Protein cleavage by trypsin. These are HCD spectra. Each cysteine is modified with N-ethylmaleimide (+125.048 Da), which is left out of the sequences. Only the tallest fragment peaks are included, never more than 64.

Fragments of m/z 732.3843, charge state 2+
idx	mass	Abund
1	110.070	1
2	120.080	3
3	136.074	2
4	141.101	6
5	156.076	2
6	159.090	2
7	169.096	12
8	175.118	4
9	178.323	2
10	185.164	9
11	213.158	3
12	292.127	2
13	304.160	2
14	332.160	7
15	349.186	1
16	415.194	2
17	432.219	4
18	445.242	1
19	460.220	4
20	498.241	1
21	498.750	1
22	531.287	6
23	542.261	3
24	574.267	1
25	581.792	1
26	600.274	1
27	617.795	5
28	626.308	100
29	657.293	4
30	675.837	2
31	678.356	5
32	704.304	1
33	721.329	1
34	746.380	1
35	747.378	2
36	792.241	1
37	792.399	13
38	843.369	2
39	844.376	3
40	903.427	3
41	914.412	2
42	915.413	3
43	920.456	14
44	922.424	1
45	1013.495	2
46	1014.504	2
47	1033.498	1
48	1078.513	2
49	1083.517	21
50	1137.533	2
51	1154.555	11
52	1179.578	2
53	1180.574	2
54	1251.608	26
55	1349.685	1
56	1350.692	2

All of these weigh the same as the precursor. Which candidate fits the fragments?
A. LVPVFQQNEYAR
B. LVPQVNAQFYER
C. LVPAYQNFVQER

Candidate C: LVPAYQNFVQER. Matched b and y ion counts: 7 for A, 8 for B and 14 for C.

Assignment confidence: 0.99
Fragment assignments: y10²⁺ = 626.308 | y10 = 1251.608 | y8 = 1083.517 | y7 = 920.456 | y6 = 792.399 | int. PA = 169.096 | y9 = 1154.555 | a2 = 185.164 | int. PAY = 332.160 | y4 = 531.287 | int. PA-CO = 141.101 | y10-NH3²⁺ = 617.795 | y5 = 678.356 | y3 = 432.219 | int. PAYQ = 460.220 | y1 = 175.118 | imm. F = 120.080 | y7-NH3 = 903.427 | y8²⁺ = 542.261 | b2 = 213.158 | imm. Y = 136.074 | y11²⁺ = 675.837 | y2 = 304.160 | y9-NH3 = 1137.533 | y3-NH3 = 415.194 | int. YQ = 292.127 | int. PAYQNF = 721.329